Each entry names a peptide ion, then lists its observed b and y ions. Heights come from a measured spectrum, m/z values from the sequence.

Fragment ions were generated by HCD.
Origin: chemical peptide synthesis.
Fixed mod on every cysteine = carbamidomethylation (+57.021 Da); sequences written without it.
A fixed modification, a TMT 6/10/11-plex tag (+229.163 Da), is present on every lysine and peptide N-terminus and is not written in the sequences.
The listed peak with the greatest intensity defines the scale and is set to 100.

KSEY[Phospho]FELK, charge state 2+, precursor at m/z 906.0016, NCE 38
376.276 100 = y1
489.360 55 = y2
587.428 67 = b1
618.402 15 = y3
661.825 12 = b6 2+
674.460 18 = b2
765.471 17 = y4
803.503 21 = b3
1008.500 8 = y5
1046.532 9 = b4
1193.601 7 = b5
1224.575 42 = y7
1322.643 21 = b6
1435.727 15 = b7

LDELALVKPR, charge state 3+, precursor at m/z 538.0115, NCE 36
175.119 42 = y1
272.172 70 = y2
315.218 10 = y3 2+
343.254 29 = b1
364.753 18 = y4 2+
421.295 16 = y5 2+
456.813 17 = y6 2+
458.281 76 = b2
513.355 62 = y7 2+
577.877 76 = y8 2+
587.324 100 = b3
629.430 26 = y3
635.390 42 = y9 2+
670.931 100 = b8 2+
700.408 65 = b4
719.458 28 = b9 2+
771.445 95 = b5
841.582 28 = y5
884.529 42 = b6
912.619 31 = y6
983.597 14 = b7
1025.703 9 = y7
1154.746 4 = y8
1269.773 8 = y9

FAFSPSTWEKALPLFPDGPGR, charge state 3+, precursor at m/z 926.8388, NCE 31
175.119 4 = y1
329.193 1 = y3
377.239 10 = b1
386.215 100 = y4
448.276 9 = b2
595.344 9 = b3
598.294 10 = y6
682.376 13 = b4
745.363 4 = y7
748.943 9 = y12 2+
813.464 3 = y13 2+
820.448 12 = b10 2+
855.966 23 = b11 2+
858.447 2 = y8
866.461 3 = b6
906.504 6 = y14 2+
912.508 64 = b12 2+
955.500 36 = y9
957.028 2 = y15 2+
961.035 2 = b13 2+
967.509 4 = b7
1017.577 13 = b14 2+
1049.070 9 = y17 2+
1068.584 8 = y10
1091.111 15 = b15 2+
1092.586 7 = y18 2+
1139.621 7 = y11
1153.588 2 = b8
1166.120 6 = y19 2+
1197.151 50 = b17 2+
1201.639 11 = y20 2+
1225.662 2 = b18 2+
1282.631 5 = b9
1302.699 3 = b20 2+
1496.879 1 = y12
1824.010 2 = b12

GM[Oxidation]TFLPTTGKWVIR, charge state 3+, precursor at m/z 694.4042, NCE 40
175.119 62 = y1
287.192 15 = b1
288.203 10 = y2
387.271 5 = y3
434.227 7 = b2
494.319 8 = y6 2+
535.275 18 = b3
544.843 9 = y7 2+
573.351 9 = y4
595.366 2 = y8 2+
643.893 75 = y9 2+
682.343 19 = b4
700.435 19 = y10 2+
773.969 49 = y11 2+
795.427 8 = b5
824.493 10 = y12 2+
987.630 12 = y6
1088.678 15 = y7
1189.725 16 = y8
1286.778 100 = y9
1399.862 8 = y10
1546.931 3 = y11

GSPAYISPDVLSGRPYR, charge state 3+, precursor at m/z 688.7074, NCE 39
175.119 28 = y1
287.192 10 = b1
324.682 4 = y5 2+
368.198 3 = y6 2+
374.224 29 = b2
424.741 5 = y7 2+
435.235 22 = y3
474.275 79 = y8 2+
542.314 85 = b4
580.315 19 = y10 2+
623.831 17 = y11 2+
648.358 4 = y5
680.373 6 = y12 2+
705.377 100 = b5
735.390 10 = y6
761.904 6 = y13 2+
797.423 2 = y14 2+
815.444 4 = b14 2+
818.461 24 = b6
845.949 15 = y15 2+
848.474 6 = y7
889.465 4 = y16 2+
905.493 21 = b7
945.502 7 = b16 2+
947.542 9 = y8
1062.569 3 = y9
1117.573 16 = b9
1159.622 12 = y10
1246.654 7 = y11

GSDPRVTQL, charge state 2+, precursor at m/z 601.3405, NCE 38
287.192 1 = b1
371.706 1 = b5 2+
374.224 2 = b2
489.251 100 = b3
713.430 87 = y6

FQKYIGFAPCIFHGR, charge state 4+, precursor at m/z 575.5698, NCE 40
175.119 18 = y1
185.103 7 = y3 2+
232.140 14 = y2
258.638 2 = y4 2+
369.199 19 = y3
377.239 5 = b1
395.195 3 = y6 2+
431.781 36 = b3 2+
443.721 9 = y7 2+
505.297 4 = b2
513.313 48 = b4 2+
516.268 39 = y4
569.855 26 = b5 2+
598.366 100 = b6 2+
629.352 27 = y5
671.900 53 = b7 2+
707.418 33 = b8 2+
755.945 2 = b9 2+
789.382 27 = y6
835.960 2 = b10 2+
862.555 1 = b3
886.435 31 = y7
957.472 2 = y8
1025.618 2 = b4
1161.562 2 = y10
1195.724 3 = b6
1342.792 1 = b7
1413.829 1 = b8

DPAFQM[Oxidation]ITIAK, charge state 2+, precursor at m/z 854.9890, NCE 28
345.197 100 = b1
376.276 26 = y1
442.250 2 = b2
447.313 34 = y2
513.287 14 = b3
560.397 11 = y3
634.368 1 = y9 2+
660.355 16 = b4
661.445 24 = y4
682.894 29 = y10 2+
774.529 13 = y5
788.414 15 = b5
921.564 5 = y6
935.449 4 = b6
1048.533 3 = b7
1049.623 5 = y7
1149.581 3 = b8
1196.691 2 = y8
1262.665 3 = b9
1333.702 3 = b10
1364.781 14 = y10